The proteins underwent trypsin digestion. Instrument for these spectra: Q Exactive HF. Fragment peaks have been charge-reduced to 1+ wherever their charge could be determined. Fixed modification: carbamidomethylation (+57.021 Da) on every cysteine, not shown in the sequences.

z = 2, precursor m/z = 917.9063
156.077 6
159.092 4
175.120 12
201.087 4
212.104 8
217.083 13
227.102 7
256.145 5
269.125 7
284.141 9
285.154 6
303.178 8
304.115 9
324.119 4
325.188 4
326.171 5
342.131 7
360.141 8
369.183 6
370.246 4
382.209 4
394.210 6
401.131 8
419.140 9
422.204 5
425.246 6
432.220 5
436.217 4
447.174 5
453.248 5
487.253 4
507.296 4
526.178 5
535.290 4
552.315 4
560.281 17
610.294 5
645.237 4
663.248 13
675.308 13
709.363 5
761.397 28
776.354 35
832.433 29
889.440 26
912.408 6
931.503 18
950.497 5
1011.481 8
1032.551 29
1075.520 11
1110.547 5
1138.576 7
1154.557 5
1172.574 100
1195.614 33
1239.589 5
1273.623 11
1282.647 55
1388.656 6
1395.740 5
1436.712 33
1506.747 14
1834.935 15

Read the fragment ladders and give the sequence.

For the precursor at m/z 917.9063 in charge state 2+, the neutral mass is 1833.798 Da.

y fragments, read from the C-terminus, starting with one water and one proton (19.018):
y1 175.120: +156.102 = R
y2 303.178: +128.058 = Q
y3 432.220: +129.042 = E
y4 560.281: +128.061 = Q
y5 675.308: +115.027 = D
y6 776.354: +101.046 = T
y7 889.440: +113.086 = L/I
y8 1075.520: +186.080 = W
y9 1172.574: +97.054 = P
y10 1273.623: +101.049 = T
y11 1388.656: +115.033 = D
MH+ minus the last y ion: 446.15 = unidentified residues

The b series is read from the N-terminus and starts from a proton (1.007):
b 360.141: +359.134 = unidentified residues
b 447.174: +87.033 = S
b 663.248: +216.074 = perhaps D + T, or E + S (order unknown)

What the steps support is <gap 359.134>SDTPWLTDQEQR; they leave the rest open. L stands for leucine or isoleucine, which have the same mass.

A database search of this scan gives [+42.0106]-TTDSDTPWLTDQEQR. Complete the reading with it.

[+42.0106]-TTD weighs 359.133, for the gap of 359.134.
Total: 1833.802 Da calculated, 1833.798 Da from the precursor.

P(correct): 99%
Ion assignments: 175.120 y1, 303.178 y2, 432.220 y3, 560.281 y4, 675.308 y5, 776.354 y6, 889.440 y7, 1075.520 y8, 1172.574 y9, 1273.623 y10, 1388.656 y11, 360.141 b3, 447.174 b4, 663.248 b6, 436.217 y7-H2O^2+, 1154.557 y9-H2O, 227.102 b2-H2O, 342.131 b3-H2O, 645.237 b6-H2O, 304.115 int TDS, 419.140 int TDSD, 159.092 immonium W